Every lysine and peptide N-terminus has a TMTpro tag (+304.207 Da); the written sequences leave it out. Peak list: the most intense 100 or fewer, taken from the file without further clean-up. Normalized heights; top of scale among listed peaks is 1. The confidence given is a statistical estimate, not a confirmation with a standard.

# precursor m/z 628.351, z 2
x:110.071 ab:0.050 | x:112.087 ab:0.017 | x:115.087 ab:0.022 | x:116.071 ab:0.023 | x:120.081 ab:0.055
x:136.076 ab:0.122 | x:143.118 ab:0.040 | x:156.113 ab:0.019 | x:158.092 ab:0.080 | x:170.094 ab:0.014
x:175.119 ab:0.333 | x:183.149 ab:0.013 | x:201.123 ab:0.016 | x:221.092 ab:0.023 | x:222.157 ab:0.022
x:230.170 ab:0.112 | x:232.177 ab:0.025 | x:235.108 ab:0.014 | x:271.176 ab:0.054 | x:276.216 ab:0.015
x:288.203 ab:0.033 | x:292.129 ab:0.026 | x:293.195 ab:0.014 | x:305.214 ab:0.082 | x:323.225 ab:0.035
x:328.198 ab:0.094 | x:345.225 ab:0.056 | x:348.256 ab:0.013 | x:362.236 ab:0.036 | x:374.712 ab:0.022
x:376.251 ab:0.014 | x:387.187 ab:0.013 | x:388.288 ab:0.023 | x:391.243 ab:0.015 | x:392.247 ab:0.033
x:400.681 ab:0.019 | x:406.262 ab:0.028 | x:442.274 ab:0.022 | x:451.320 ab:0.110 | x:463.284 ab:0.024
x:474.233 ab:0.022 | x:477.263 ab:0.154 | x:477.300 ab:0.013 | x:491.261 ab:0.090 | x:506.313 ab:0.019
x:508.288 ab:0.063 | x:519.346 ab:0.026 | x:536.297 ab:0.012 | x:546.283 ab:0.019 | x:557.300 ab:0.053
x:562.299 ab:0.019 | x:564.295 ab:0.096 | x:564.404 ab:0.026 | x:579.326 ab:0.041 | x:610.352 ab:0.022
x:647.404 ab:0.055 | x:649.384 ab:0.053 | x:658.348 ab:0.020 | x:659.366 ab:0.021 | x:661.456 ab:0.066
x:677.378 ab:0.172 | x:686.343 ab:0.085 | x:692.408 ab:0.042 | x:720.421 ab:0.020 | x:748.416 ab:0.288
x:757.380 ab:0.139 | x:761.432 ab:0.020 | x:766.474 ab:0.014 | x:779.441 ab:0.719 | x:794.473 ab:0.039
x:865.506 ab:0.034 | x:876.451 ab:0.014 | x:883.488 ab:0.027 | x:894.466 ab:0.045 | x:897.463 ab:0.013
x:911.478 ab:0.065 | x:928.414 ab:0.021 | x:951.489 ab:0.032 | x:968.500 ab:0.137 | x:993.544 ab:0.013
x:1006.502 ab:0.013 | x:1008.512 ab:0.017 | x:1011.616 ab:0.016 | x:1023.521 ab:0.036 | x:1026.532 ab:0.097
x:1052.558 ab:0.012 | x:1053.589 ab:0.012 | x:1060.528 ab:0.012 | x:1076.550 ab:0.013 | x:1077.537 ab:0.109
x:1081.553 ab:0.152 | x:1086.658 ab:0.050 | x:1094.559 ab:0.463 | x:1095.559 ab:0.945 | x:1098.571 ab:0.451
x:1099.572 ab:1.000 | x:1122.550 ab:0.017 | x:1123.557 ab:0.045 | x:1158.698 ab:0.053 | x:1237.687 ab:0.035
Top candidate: GDSLAYGLR (0.99)
Modified residues: only the fixed ones; Theoretical neutral mass: 1254.6893 Da; Matched intensity: 38%; Protein match: Osteopontin (Spp1, P10923); Residues: 145-153; Protein's organism: Mus musculus; Precursor neutral mass: 1254.687 Da; Residues the ladder does not order: none
Marked peaks: 112.09 Imm-R-NH3, 136.08 Imm-Y, 158.09 y1-NH3, 175.12 y1, 271.18 y2-NH3, 288.20 y2, 292.13 internal AYG, 305.21 cleaved tag, 328.20 y3-NH3, 345.23 y3, 362.24 b1, 387.19 internal DSLA, 477.26 b2, 491.26 y4-NH3, 508.29 y4, 536.30 a3, 546.28 b3-H2O, 562.30 y5-NH3, 564.30 b3, 579.33 y5, 649.38 a4, 659.37 b4-H2O, 677.38 b4, 692.41 y6, 720.42 a5, 748.42 b5, 761.43 y7-H2O, 779.44 y7, 876.45 y8-H2O, 883.49 a6, 894.47 y8, 911.48 b6, 968.50 b7

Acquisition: Sample: Mus musculus. Sample details: strain: C57BL/6J; genotype: wild type; mixed in run: ages 6, 15, 24 and 30 months. Digest: trypsin. The measurements were made on Orbitrap Fusion Lumos.